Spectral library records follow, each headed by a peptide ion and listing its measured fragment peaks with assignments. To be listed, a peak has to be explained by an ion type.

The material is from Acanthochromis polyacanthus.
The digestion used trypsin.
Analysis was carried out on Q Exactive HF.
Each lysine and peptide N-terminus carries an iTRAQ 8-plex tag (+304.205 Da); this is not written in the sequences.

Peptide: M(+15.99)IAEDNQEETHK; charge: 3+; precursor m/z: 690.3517
101.071 14 imm Q
102.055 16 imm E
110.071 65 imm H
294.690 28 y2^2
305.209 37 whole tag
345.215 11 y3^2
451.315 100 y1
452.245 51 b1
501.333 18 b2-CH4SO
565.328 26 b2
572.373 15 b3-CH4SO
588.375 50 y2
636.367 22 b3
701.407 10 b4-CH4SO
765.409 14 b4
816.442 15 b5-CH4SO
818.466 19 y4
880.438 17 b5
929.485 7 y5-H2O
930.491 12 y5-NH3
947.505 15 y5
994.474 12 b6
1058.543 8 y6-NH3
Confidence: firm, 99%

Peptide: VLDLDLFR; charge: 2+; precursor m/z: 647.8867
112.087 10 imm R-NH3
158.092 13 y1-NH3
175.119 100 y1
201.124 9 internal LD-CO
229.118 16 internal LD
233.165 5 internal LF-CO
261.159 4 internal LF
305.161 17 y2-NH3
305.210 31 whole tag
322.185 5 y2
344.146 4 internal DLD
376.285 11 a1
404.278 76 b1
418.241 3 y3-NH3
435.270 85 y3
517.359 14 b2
533.266 4 y4-NH3
550.299 6 y4
632.389 35 b3
645.377 5 y5-H2O
663.381 61 y5
778.406 17 y6
860.499 28 b5
891.496 50 y7
973.575 4 b6
Confidence: firm, 99%

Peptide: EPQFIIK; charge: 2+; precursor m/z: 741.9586
305.211 41 whole tag
406.256 8 a1
434.253 100 b1
451.316 55 y1
564.398 12 y2
659.378 5 b3
677.490 6 y3
806.426 8 b4
919.530 8 b5
1049.663 25 y6
Confidence: good, 95%

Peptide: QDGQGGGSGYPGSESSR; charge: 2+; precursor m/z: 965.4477
112.087 3 imm R-NH3
158.093 3 y1-NH3
175.119 27 y1
262.151 8 y2
305.210 10 whole tag
349.183 28 y3
371.156 4 internal PGSE
405.274 9 a1
433.269 64 b1
531.271 2 b2-NH3
548.297 100 b2
605.321 11 b3
622.268 5 y6
702.305 17 y7-NH3
705.382 7 a4
719.332 75 y7
733.380 18 b4
790.395 7 b5
847.413 7 b6
882.391 3 y8
904.431 3 b7
939.413 9 y9
956.921 7 p-NH3^2
991.474 3 b8
1026.442 6 y10
1048.486 14 b9
1083.469 7 y11
1140.488 10 y12
1183.565 14 a10
1194.511 3 b10-NH3
1197.515 29 y13
1211.554 24 b10
1325.572 3 y14
1365.570 4 y15-NH3
1382.594 66 y15
1497.627 21 y16
Confidence: firm, 99%

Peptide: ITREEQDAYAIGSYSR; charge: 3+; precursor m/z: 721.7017
101.071 11 imm Q
102.055 11 imm E
112.087 15 imm R-NH3
136.076 100 imm Y
158.092 17 y1-NH3
175.119 68 y1
245.125 18 y2-NH3
262.152 5 y2
305.210 36 whole tag
390.299 5 a1
418.294 45 b1
569.266 69 y5
588.807 27 b7^2
624.330 13 b8^2
682.351 32 y6
705.859 11 b9^2
741.378 14 b10^2
753.390 44 y7
787.452 6 b4-NH3
873.400 9 y15^2
916.460 23 y8
987.488 44 y9
1102.503 6 y10
1176.601 11 b7
1230.605 5 b8-NH3
Confidence: firm, 99%